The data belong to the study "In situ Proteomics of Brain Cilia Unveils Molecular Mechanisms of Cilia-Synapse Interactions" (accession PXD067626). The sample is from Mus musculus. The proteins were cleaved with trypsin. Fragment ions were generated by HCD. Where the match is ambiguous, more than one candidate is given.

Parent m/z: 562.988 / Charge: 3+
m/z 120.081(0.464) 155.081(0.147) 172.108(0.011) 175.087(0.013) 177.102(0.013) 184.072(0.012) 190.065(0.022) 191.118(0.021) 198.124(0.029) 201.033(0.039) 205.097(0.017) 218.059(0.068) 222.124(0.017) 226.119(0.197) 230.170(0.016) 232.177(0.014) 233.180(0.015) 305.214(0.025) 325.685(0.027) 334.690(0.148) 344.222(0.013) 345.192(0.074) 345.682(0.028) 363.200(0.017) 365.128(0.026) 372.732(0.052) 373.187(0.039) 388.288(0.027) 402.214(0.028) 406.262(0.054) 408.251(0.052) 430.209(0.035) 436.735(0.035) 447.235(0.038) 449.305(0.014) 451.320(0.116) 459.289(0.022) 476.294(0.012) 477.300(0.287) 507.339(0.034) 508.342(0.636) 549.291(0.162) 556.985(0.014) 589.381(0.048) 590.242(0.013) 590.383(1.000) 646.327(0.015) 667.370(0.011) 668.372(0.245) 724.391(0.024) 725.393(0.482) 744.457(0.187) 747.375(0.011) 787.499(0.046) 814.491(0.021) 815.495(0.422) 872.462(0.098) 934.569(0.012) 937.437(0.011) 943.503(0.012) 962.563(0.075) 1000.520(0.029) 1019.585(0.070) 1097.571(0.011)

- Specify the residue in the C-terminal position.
  Residue: lysine (K).

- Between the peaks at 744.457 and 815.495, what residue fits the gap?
  Difference 71.038, in line with alanine (A) (residue mass 71.037).

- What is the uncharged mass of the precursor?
  1685.942 Da, from (m/z − 1.00728) × 3.

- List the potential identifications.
  [TMTpro]-TAIPGAFGC[Carbamidomethyl]GK[TMTpro]
Chance of being right: 0.99
Other candidates: none

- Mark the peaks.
  590.383 is b3; 508.342 is y2; 725.393 is y4; 120.081 is Imm-F; 815.495 is b6; 477.300 is b2; 668.372 is y3; 226.119 is internal PGA; 744.457 is b5; 549.291 is y8++; 334.690 is y3++; 155.081 is internal PG; 451.320 is y1; 872.462 is y5; 962.563 is b7; 1019.585 is b8; 218.059 is internal GC[Carbamidomethyl]; 406.262 is b1; 787.499 is a6; 373.187 is internal PGAF; 430.209 is internal PGAFG; 436.735 is y5++; 1000.520 is y7; 365.128 is internal FGC[Carbamidomethyl]; 305.214 is whole tag; 459.289 is b2-H2O; 190.065 is internal GC[Carbamidomethyl]-CO; 363.200 is y4++; 205.097 is internal FG; 449.305 is a2; 556.985 is prec-H2O+++; 177.102 is internal FG-CO; 590.242 is internal PGAFGC[Carbamidomethyl]; 934.569 is a7; 943.503 is y6; 1097.571 is y8

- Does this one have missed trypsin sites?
  Zero.

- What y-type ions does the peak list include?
  y1, y2, y3, y4, y5, y6, y7 and y8.